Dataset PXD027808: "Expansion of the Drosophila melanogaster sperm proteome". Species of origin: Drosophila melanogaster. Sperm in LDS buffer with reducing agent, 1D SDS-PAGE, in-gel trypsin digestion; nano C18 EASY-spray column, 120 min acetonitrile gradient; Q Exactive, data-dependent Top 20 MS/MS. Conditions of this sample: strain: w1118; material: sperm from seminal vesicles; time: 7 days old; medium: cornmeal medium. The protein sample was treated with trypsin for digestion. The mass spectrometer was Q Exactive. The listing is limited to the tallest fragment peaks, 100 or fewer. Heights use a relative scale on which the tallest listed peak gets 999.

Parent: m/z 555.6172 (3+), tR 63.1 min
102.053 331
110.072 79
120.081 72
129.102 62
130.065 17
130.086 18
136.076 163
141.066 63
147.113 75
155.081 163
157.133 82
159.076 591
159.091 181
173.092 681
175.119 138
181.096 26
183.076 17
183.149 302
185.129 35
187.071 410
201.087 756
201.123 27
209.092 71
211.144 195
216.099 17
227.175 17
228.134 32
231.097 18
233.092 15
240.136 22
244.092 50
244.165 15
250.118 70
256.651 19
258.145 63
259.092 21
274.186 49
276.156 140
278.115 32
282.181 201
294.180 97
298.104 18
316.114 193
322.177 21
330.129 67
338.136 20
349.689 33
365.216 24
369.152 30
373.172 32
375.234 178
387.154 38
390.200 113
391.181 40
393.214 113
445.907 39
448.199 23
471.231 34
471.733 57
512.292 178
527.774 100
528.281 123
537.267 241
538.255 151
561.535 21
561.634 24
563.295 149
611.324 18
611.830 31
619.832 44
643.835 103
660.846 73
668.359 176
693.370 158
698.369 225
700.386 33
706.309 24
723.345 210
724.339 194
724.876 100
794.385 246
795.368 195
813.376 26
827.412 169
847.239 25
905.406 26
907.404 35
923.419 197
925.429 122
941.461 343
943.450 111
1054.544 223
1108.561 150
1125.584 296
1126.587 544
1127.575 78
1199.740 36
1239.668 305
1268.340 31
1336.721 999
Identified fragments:
175.119  y1 +R
274.186  y2 +V
375.234  y3 +T
512.292  y4 +H
256.651  y4^2
698.369  y5 +W
349.689  y5^2
827.412  y6 +E
941.461  y7 +N
471.231  y7^2
1054.544  y8 +L
527.774  y8^2
1125.584  y9 +A
563.295  y9^2
619.832  y10^2 +L
668.359  y11^2 +P
445.907  y11^3
201.087  b2 +AE
330.129  b3 +E
1108.561  y9-NH3
611.324  y10-NH3^2
183.076  b2-H2O
173.092  a2
282.181  internal-PLA
110.072  immonium H
159.091  immonium W
Hits:
- AEEPLALNEWHTVR, near certain, 99%
Modified residues: none
Formula: C74H113N21O23
Monoisotopic mass: 1663.8318 Da
Mass error: -1.2 ppm
Share of listed intensity explained: 35%
Bond coverage: 12 of 13
Measured neutral mass: 1663.830 Da
Residues the ladder does not order: A1-E2